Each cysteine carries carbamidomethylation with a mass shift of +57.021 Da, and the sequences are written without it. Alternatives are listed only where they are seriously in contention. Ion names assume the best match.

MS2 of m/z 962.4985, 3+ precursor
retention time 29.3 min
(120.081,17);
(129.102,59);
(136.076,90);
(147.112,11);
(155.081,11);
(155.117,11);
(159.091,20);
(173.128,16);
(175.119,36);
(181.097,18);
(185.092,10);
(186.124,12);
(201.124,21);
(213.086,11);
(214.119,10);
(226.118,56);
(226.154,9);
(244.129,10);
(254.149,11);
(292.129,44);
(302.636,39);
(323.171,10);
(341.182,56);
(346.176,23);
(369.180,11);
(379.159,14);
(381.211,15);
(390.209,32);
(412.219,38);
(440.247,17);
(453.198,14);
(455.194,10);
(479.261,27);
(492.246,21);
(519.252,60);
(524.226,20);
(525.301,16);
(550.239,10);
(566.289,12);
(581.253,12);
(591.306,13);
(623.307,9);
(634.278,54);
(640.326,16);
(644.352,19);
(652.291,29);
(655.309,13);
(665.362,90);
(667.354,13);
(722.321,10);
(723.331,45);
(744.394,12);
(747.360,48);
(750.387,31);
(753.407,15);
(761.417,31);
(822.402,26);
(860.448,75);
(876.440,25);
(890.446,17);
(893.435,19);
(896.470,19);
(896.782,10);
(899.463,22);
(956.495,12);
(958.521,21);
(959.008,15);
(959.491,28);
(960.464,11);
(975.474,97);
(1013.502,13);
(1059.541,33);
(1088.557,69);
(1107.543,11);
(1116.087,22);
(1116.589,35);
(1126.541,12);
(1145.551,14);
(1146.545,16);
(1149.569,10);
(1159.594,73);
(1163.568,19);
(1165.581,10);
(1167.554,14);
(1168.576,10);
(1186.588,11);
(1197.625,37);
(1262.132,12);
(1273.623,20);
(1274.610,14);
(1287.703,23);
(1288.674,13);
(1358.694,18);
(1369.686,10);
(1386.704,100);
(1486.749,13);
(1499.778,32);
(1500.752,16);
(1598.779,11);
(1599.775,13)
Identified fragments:
175.119 → y1 +R
390.209 → y4 +AGS
519.252 → y5 +E
634.278 → y6 +D
747.360 → y7 +I
860.448 → y8 +L
975.474 → y9 +D
1088.557 → y10 +I
1159.594 → y11 +A
1287.703 → y12 +K
644.352 → y12++
1499.778 → y14 +PD
750.387 → y14++
958.521 → y17++ +RFL
1059.541 → y19++ +SD
1116.087 → y20++ +I
1197.625 → y21++ +Y
201.124 → b2 +LS
492.246 → b4 +YQ
655.309 → b5 +Y
1126.541 → b9
1273.623 → b10 +F
1386.704 → b11 +L
1598.779 → b13 +PD
899.463 → b15++ +KA
346.176 → b3-H2O
1369.686 → b11-NH3
890.446 → b15-H2O++
173.128 → a2
956.495 → prec-H2O+++
185.092 → internal PD-CO
213.086 → internal PD
244.129 → internal DK
292.129 → internal YQ
341.182 → internal PDK
379.159 → internal SYQ
455.194 → internal YQY
525.301 → internal PDKAI
640.326 → internal PDKAID
120.081 → F immonium
136.076 → Y immonium
1116.589 → y20++ M+1
1599.775 → b13 M+1
Putative IDs:
- LSYQYISDRFLPDKAIDLIDEAGSR | 0.99
PTMs: none; Formula: C129H201N33O42; Calculated monoisotopic mass: 2884.4607 Da; Explained intensity: 56%; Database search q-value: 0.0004; Neutral mass: 2884.474 Da
Probably mixed in: VSPQPGVPPEEAGAAVAAESSTGTWTTVWTDGLTSLDR, charge 4, m/z 960.97; its peaks: b4 412.219, b6 566.289, y5 591.306, b7 665.362, y7 761.417, y8 876.440, y10 1163.568, b16 1486.749

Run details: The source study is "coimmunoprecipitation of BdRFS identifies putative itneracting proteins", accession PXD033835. Taxon: Brachypodium distachyon. Experimental condition: material: leaf; health: healthy; extract: co-immunoprecipitation eluate, in-gel trypsin digest. Digestion was done with trypsin. Fragmentation: HCD; instrument: Q Exactive HF.